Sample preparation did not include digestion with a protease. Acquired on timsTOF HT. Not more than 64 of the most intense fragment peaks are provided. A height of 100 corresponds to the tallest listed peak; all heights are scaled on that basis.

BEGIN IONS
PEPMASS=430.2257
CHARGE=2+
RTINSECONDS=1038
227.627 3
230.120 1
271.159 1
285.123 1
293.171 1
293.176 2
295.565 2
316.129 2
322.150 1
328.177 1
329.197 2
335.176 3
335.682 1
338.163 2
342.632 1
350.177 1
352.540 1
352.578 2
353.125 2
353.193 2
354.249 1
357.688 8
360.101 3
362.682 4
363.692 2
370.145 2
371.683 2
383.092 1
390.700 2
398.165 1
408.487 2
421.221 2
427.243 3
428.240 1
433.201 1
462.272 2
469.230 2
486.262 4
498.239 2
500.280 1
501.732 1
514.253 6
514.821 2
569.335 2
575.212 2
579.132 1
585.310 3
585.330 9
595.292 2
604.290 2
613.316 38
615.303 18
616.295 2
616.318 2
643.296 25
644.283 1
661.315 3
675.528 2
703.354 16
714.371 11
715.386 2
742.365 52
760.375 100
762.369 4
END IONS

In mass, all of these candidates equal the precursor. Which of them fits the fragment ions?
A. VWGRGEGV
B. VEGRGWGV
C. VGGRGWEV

C

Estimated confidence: 0.99
Fragment annotation:
316.13	int. WE
353.19	b4-NH3
362.68	b7-H2O²⁺
371.68	b7²⁺
421.22	prec-H2O²⁺
427.24	b5
585.33	a6
613.32	b6
703.35	y6
714.37	a7
742.37	b7
760.38	y7